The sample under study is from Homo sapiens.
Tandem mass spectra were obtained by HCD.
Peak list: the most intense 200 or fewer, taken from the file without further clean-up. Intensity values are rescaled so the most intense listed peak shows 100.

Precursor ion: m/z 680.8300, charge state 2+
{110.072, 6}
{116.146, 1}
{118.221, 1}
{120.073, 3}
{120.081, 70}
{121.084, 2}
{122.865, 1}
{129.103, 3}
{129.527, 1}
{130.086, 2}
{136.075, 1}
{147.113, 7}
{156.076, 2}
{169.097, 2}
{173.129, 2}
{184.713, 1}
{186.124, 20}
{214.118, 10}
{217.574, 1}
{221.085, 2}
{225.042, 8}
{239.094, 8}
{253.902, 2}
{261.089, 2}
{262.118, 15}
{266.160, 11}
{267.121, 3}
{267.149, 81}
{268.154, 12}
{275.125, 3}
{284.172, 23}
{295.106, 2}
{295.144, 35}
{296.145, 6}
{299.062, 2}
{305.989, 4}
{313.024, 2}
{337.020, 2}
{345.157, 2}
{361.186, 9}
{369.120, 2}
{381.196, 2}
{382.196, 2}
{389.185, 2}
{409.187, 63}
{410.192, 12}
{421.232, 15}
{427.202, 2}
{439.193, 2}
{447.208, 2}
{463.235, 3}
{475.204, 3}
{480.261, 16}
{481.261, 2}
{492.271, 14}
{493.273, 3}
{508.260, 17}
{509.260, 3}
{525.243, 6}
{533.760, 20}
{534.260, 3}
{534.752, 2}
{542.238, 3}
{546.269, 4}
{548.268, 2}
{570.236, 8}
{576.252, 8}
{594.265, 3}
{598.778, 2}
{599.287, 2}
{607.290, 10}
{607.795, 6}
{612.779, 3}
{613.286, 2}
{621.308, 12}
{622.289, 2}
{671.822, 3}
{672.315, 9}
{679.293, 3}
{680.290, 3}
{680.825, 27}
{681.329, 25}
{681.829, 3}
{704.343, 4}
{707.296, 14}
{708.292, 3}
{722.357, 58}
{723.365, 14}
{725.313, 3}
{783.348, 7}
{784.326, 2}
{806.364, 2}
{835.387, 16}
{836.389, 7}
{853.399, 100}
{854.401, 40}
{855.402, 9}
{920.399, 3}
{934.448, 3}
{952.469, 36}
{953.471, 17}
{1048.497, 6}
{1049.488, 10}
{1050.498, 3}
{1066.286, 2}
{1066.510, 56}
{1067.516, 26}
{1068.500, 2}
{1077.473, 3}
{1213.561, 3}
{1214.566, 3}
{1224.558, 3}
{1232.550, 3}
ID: FFNVMTEAHHK
Chance of being right: 0.99
Formula: C62H89N17O16S
Taxon: Homo sapiens
Order taken from the database: none
Explained peaks: imm(H) at 110.072, imm(F) at 120.081, imm(F) isotope at 121.084, y1-H2O at 129.103, y1-NH3 at 130.086, y1 at 147.113, internal NV-CO at 186.124, internal NV at 214.118, internal FN at 262.118, y2-H2O at 266.160, a2 at 267.149, a2 isotope at 268.154, internal HH at 275.125, y2 at 284.172, b2 at 295.144, b2 isotope at 296.145, internal NVM at 345.157, internal FNV at 361.186, a3 at 381.196, b3 at 409.187, b3 isotope at 410.192, y3 at 421.232, y7 2+ at 427.202, internal TEAH at 439.193, internal EAHH at 475.204, a4 at 480.261, a4 isotope at 481.261, y4 at 492.271, y4 isotope at 493.273, b4 at 508.260, b4 isotope at 509.260, y9-NH3 2+ at 525.243, y9 2+ at 533.760, y9 2+ isotope at 534.260, b10-H2O 2+ at 598.778, y10 2+ at 607.290, y10 2+ isotope at 607.795, y5 at 621.308, prec-H2O 2+ at 671.822, prec-NH3 2+ at 672.315, prec 2+ at 680.825, prec 2+ isotope at 681.329, prec 2+ 2nd isotope at 681.829, y6-H2O at 704.343, y6 at 722.357, y6 isotope at 723.365, y7-H2O at 835.387, y7-H2O isotope at 836.389, y7 at 853.399, y7 isotope at 854.401, y7 2nd isotope at 855.402, y8-H2O at 934.448, y8 at 952.469, y8 isotope at 953.471, y9-H2O at 1048.497, y9-NH3 at 1049.488, y9-NH3 isotope at 1050.498, y9 at 1066.510, y9 isotope at 1067.516, b9 at 1077.473, y10 at 1213.561, y10 isotope at 1214.566